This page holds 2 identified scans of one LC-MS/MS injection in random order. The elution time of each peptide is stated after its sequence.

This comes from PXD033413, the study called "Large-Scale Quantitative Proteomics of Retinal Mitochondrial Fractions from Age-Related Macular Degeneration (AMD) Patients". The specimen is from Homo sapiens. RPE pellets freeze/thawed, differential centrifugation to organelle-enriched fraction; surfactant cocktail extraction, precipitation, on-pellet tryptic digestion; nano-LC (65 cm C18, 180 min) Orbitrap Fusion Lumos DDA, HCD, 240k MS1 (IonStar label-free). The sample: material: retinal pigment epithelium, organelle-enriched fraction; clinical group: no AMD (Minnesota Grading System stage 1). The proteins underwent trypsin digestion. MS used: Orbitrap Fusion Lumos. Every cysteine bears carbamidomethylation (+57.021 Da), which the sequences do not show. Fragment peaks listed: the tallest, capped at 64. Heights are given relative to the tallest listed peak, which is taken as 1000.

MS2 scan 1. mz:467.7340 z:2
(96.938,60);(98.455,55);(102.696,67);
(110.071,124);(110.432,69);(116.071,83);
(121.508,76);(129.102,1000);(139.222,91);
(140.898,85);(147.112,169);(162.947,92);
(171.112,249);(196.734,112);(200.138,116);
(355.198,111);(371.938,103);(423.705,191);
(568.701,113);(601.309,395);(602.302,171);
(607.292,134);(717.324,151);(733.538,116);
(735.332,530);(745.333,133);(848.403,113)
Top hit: KADTWDAK (confidence 0.95)
Fragment annotation:
129.102 y1-H2O+
147.112 y1+
200.138 b2+
602.302 b5+
717.324 b6+
735.332 y6+
RT (min): 22.1

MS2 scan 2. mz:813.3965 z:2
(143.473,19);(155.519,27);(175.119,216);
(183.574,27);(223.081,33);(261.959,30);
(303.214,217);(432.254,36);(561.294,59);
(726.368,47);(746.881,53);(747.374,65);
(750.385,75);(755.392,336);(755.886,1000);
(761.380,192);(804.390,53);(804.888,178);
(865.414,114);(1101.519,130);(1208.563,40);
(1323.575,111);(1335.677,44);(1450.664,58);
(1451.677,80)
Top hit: DGPVRPQN[Deamidated]AEEEKR (confidence 0.99)
Fragment annotation:
175.119 y1+
303.214 y2+
432.254 y3+
561.294 y4+
746.881 y13-H2O++
747.374 y13-NH3++
750.385 b7+
755.886 y13++
761.380 y6+
804.390 prec-H2O++
804.888 prec-NH3++
865.414 b8+
1101.519 y9+
1323.575 b12+
1451.677 b13+
RT (min): 22.2